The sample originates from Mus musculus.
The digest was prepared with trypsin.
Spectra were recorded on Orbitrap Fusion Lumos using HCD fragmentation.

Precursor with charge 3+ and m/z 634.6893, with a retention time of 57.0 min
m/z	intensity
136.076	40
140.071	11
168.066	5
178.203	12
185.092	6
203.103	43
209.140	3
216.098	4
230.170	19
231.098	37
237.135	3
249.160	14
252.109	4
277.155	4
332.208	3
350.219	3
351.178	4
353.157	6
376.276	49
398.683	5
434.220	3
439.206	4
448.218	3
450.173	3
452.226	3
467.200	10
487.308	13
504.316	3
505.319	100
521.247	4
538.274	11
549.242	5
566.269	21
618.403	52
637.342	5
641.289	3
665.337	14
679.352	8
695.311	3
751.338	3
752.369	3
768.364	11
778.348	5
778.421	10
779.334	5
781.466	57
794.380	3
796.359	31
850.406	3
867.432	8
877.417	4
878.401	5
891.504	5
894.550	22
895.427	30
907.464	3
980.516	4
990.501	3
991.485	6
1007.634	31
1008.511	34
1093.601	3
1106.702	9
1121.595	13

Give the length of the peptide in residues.
14 amino acid residues.

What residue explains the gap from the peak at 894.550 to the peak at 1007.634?
A difference of 113.084 is observed; it matches leucine or isoleucine (L/I), residue mass 113.084.

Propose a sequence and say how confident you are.
TEVNTNHVLIYIEK(tmt) (confident)

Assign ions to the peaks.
[(136.076, "imm. Y"), (203.103, "a2"), (209.140, "int. HV-CO"), (216.098, "int. NT"), (230.170, "whole tag"), (231.098, "b2"), (237.135, "int. HV"), (249.160, "int. IY-CO"), (252.109, "int. NH"), (277.155, "int. IY"), (350.219, "int. HVL"), (351.178, "int. NHV"), (353.157, "int. TNH"), (376.276, "y1"), (398.683, "b7++"), (448.218, "b8++"), (452.226, "int. TNHV"), (467.200, "int. NTNH"), (487.308, "y2-H2O"), (504.316, "y6++"), (505.319, "y2"), (618.403, "y3"), (641.289, "b6-H2O"), (768.364, "a7"), (778.348, "b7-H2O"), (779.334, "b7-NH3"), (781.466, "y4"), (796.359, "b7"), (867.432, "a8"), (877.417, "b8-H2O"), (878.401, "b8-NH3"), (894.550, "y5"), (895.427, "b8"), (980.516, "a9"), (990.501, "b9-H2O"), (991.485, "b9-NH3"), (1007.634, "y6"), (1008.511, "b9"), (1093.601, "a10"), (1106.702, "y7"), (1121.595, "b10")]

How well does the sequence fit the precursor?
The expected m/z is 634.6893, making the error 0.0 ppm.

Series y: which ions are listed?
y1, y2, y3, y4, y5, y6 and y7.

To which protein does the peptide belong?
Pregnancy zone protein (Pzp, Q61838), residues 1427 to 1440.